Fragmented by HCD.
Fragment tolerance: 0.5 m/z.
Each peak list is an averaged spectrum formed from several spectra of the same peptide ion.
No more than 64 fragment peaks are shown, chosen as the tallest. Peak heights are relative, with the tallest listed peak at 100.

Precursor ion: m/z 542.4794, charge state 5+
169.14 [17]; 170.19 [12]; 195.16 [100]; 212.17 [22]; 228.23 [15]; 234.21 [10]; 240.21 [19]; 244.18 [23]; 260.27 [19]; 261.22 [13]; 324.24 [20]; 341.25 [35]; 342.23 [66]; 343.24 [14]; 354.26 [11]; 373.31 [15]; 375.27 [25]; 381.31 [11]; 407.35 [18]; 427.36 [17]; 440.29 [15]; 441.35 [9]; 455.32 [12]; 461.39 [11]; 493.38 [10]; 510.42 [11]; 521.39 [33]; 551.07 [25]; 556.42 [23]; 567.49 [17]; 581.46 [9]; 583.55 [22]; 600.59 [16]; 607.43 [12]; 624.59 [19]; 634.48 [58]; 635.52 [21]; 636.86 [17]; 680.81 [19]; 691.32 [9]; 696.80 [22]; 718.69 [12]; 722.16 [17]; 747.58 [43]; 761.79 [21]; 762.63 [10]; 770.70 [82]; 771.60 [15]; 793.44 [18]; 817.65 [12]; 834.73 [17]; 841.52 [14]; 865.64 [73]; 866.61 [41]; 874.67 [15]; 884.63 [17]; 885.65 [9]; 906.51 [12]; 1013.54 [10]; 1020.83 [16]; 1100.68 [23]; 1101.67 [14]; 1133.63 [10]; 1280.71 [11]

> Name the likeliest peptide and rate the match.
DVGHFINEEKPNEVSEHIINFIK
Chance of being right: 99%

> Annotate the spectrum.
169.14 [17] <none>; 170.19 [12] <none>; 195.16 [100] <none>; 212.17 [22] <none>; 228.23 [15] <none>; 234.21 [10] <none>; 240.21 [19] <none>; 244.18 [23] <a3>; 260.27 [19] <y2>; 261.22 [13] <none>; 324.24 [20] <none>; 341.25 [35] <none>; 342.23 [66] <none>; 343.24 [14] <none>; 354.26 [11] <none>; 373.31 [15] <none>; 375.27 [25] <none>; 381.31 [11] <a4>; 407.35 [18] <y3>; 427.36 [17] <none>; 440.29 [15] <none>; 441.35 [9] <none>; 455.32 [12] <none>; 461.39 [11] <none>; 493.38 [10] <none>; 510.42 [11] <none>; 521.39 [33] <y4>; 551.07 [25] <none>; 556.42 [23] <b5>; 567.49 [17] <none>; 581.46 [9] <none>; 583.55 [22] <none>; 600.59 [16] <y10²⁺>; 607.43 [12] <none>; 624.59 [19] <none>; 634.48 [58] <y5>; 635.52 [21] <y5+i>; 636.86 [17] <none>; 680.81 [19] <none>; 691.32 [9] <none>; 696.80 [22] <none>; 718.69 [12] <none>; 722.16 [17] <y12²⁺>; 747.58 [43] <y6>; 761.79 [21] <none>; 762.63 [10] <none>; 770.70 [82] <y13²⁺>; 771.60 [15] <none>; 793.44 [18] <none>; 817.65 [12] <none>; 834.73 [17] <y14²⁺>; 841.52 [14] <none>; 865.64 [73] <none>; 866.61 [41] <none>; 874.67 [15] <none>; 884.63 [17] <y7>; 885.65 [9] <y7+i>; 906.51 [12] <none>; 1013.54 [10] <a9 or y8>; 1020.83 [16] <y17²⁺>; 1100.68 [23] <y9>; 1101.67 [14] <y9+i>; 1133.63 [10] <none>; 1280.71 [11] <none>

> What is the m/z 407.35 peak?
Peak at m/z 407.35, assigned y3: the last 3 residues (FIK), charge 1+.